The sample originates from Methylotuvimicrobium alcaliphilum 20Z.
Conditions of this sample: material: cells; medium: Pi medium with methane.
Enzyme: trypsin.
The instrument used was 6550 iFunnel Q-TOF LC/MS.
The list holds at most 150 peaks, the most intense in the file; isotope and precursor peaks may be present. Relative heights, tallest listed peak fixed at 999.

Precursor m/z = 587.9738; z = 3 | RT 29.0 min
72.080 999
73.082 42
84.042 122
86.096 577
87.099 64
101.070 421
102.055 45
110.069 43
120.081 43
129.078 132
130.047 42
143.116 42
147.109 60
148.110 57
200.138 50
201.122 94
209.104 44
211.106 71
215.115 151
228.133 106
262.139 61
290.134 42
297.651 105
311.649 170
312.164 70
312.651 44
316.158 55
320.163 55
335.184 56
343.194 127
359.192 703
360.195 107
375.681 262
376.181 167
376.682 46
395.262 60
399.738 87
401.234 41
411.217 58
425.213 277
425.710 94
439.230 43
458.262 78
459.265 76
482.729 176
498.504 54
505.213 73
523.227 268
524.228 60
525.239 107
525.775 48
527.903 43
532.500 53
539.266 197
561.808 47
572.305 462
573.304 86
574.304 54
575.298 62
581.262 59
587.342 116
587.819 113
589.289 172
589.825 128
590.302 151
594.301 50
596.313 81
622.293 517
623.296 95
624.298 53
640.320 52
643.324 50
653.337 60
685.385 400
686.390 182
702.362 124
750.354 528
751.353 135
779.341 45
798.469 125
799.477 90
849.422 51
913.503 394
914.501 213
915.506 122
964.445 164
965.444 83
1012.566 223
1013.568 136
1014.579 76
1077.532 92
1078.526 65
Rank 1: AHNAEVQVDLINVPDK
Estimated confidence: high
Other contenders: nothing close
Modified residues: none; Theoretical neutral mass: 1760.9057 Da; Precursor error: -3.5 ppm; Cleavages seen: 11 of 15; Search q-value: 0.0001; Protein match: 3-hexulose-6-phosphate synthase (hps1, G4T0K5); Position in protein: 104-119; Measured neutral mass: 1760.900 Da
Fragment assignments: 262.139 y2, 359.192 y3, 458.262 y4, 572.305 y5, 685.385 y6, 343.194 y6²⁺, 798.469 y7, 399.738 y7²⁺, 913.503 y8, 1012.566 y9, 209.104 b2, 523.227 b5, 622.293 b6, 311.649 b6²⁺, 750.354 b7, 375.681 b7²⁺, 849.422 b8, 425.213 b8²⁺, 964.445 b9, 482.729 b9²⁺, 1077.532 b10, 539.266 b10²⁺, 702.362 b13²⁺, 561.808 y10-H2O²⁺, 505.213 b5-H2O, 594.301 a6, 200.138 internal VQ-CO, 228.133 internal VQ, 72.080 V immonium, 86.096 L/I immonium, 101.070 Q immonium, 102.055 E immonium, 110.069 H immonium, 73.082 V immonium+i, 87.099 L/I immonium+i, 360.195 y3+i, 376.181 b7²⁺+i, 376.682 b7²⁺+2i, 524.228 b5+i, 573.304 y5+i, 574.304 y5+2i, 623.296 b6+i, 624.298 b6+2i, 686.390 y6+i, 751.353 b7+i, 799.477 y7+i, 914.501 y8+i, 915.506 y8+2i, 965.444 b9+i, 1013.568 y9+i, 1014.579 y9+2i, 1078.526 b10+i